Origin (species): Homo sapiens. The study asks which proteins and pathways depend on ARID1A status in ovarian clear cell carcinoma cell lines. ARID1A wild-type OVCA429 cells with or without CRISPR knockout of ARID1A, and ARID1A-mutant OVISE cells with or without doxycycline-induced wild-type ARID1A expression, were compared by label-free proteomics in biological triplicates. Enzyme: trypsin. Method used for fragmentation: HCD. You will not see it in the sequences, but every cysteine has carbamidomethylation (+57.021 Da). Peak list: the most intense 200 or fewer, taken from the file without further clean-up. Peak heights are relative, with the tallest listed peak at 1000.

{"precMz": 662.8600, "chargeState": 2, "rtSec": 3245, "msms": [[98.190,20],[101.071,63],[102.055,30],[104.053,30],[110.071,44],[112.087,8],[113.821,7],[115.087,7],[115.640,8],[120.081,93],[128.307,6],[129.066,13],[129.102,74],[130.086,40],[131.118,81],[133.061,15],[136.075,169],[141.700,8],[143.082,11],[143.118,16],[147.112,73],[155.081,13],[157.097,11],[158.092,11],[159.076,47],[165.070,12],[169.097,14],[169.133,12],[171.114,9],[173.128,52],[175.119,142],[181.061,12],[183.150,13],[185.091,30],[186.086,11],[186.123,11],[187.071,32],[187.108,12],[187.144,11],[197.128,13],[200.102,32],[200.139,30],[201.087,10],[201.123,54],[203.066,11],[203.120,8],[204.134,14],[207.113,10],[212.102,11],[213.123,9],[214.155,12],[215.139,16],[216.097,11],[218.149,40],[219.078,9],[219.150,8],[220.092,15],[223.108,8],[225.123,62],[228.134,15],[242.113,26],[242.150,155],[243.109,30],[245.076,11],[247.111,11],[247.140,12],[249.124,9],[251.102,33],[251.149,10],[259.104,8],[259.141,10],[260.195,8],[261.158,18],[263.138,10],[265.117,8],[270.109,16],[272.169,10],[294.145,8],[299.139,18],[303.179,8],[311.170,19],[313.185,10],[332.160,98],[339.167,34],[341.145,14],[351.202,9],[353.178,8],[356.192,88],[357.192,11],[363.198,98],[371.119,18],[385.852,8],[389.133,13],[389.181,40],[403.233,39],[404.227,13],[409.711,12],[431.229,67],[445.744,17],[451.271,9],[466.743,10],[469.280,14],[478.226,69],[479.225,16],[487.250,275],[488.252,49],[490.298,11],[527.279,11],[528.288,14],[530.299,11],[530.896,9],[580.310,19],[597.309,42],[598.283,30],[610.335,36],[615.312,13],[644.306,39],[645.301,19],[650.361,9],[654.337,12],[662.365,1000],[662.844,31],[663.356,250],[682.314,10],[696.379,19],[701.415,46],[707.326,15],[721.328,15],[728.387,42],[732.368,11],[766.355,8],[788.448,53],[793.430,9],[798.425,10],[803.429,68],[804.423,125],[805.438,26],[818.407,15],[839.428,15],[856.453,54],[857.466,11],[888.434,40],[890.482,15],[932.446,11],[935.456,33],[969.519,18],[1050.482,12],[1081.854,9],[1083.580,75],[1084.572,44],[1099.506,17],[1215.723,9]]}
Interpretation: LQNLQLQPGN(deam)AK
How sure: 90%
Modifications: deamidation on N10
Molecular formula: C57H97N17O19
Theoretical neutral mass: 1323.7147 Da
Bonds covered: 8 of 11
Protein match: Sterol carrier protein 2 (SCP2, P22307)
Peak assignments: 147.112 is y1 | 218.149 is y2 | 487.250 is y5 | 615.312 is y6 | 728.387 is y7 | 856.453 is y8 | 969.519 is y9 | 1083.580 is y10 | 242.150 is b2 | 356.192 is b3 | 469.280 is b4 | 129.102 is y1-H2O | 130.086 is y1-NH3 | 200.139 is y2-H2O | 201.123 is y2-NH3 | 598.283 is y6-NH3 | 839.428 is y8-NH3 | 225.123 is b2-NH3 | 339.167 is b3-NH3 | 451.271 is b4-H2O | 580.310 is b5-NH3 | 214.155 is a2 | 270.109 is PGN(deam) internal | 341.145 is PGN(deam)A internal | 101.071 is imm(Q) | 219.150 is y2+i | 357.192 is b3+i | 488.252 is y5+i